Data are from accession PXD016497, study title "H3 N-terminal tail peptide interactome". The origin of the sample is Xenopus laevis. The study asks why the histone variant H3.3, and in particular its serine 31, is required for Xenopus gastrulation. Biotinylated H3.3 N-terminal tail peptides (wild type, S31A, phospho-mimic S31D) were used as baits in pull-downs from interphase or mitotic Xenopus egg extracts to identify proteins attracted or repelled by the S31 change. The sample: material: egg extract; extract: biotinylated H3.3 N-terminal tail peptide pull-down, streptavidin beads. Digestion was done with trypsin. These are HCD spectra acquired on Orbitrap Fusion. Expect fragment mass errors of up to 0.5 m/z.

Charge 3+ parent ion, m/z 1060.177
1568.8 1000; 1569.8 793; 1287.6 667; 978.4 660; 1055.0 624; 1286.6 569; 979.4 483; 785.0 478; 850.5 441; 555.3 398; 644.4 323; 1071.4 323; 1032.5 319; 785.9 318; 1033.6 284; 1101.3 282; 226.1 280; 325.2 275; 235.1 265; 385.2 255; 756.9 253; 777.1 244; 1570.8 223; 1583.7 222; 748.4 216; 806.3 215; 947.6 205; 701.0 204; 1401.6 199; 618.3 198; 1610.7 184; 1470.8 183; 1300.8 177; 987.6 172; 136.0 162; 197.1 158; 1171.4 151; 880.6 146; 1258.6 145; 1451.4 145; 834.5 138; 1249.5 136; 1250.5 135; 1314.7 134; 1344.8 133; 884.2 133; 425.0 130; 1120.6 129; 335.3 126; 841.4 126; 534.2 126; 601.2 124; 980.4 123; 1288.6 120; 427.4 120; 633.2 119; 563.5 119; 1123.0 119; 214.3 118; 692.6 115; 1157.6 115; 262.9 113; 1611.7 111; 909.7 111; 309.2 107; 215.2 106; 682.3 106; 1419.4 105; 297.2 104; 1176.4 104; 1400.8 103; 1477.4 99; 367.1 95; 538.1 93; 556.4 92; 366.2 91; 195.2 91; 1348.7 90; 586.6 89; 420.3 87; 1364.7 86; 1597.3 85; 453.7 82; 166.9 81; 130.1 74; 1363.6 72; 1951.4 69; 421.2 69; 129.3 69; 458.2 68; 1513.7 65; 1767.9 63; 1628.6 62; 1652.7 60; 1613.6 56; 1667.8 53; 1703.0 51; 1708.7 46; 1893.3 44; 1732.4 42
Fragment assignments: y14 (1568.8); y14 M+1 (1569.8); b9 (978.4); b12 (1286.6); b9 M+1 (979.4); y14 2+ (785.0); b8 (850.5); y5 (555.3); y20 2+ (1101.3); a2 (235.1); y3 (385.2); y21 3+ (777.1); b15 2+ (806.3); y12 2+ (701.0); y25 2+ (1401.6); b15 (1610.7); y23 2+ (1300.8); imm. Y (136.0); a12 (1258.6); y15 2+ (834.5); b13 2+ (692.6); b15 M+1 (1611.7); y12 (1400.8); y5 M+1 (556.4); y1-NH3 (130.1); y15 (1667.8)
Best hit: YVGGSDRDQPPNPQVPASQCNQWVGITHK 99%
Formula: C137H208N42O44S
Calculated mass: 3177.5050 Da
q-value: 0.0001
Residues the ladder does not order: Y1-G4, S5-D6, R7-D8, P10-N12, P16-A17, S18-V24, G25-I26, T27-K29